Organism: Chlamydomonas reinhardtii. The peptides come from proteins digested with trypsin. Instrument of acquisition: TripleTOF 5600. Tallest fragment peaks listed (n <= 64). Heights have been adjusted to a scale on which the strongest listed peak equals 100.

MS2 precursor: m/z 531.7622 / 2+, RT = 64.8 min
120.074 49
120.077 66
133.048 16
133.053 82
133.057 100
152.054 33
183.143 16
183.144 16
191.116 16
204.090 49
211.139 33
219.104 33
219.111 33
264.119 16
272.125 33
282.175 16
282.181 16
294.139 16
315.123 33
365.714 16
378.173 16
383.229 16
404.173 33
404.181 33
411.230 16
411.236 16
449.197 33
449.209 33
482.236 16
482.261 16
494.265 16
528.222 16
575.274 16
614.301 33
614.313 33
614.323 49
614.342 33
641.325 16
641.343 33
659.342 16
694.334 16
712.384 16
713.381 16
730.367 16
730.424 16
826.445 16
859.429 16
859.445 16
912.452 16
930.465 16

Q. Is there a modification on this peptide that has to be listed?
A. The answer is no.

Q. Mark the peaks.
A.
y(4) 404.181
y(6) +PL 614.313
b(2) +AF 219.111
b(4) +ET 449.197
b(6) +PL 659.342
b(7) +A 730.367
b(8) +E 859.429
b(9) +A 930.465
b(6)-H2O 641.325
b(9)-H2O 912.452
a(2) 191.116

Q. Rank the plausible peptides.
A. AFETPLAEAN, probability 98%

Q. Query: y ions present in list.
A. y4 and y6.

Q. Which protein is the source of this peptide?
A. 60S ribosomal protein L13 (CHLRE_14g630100v5, A8IUV7), residues 135 to 144.

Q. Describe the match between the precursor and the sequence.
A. The calculated m/z equals 531.7587; accordingly, the error equals +6.5 ppm.

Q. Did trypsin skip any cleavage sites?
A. None.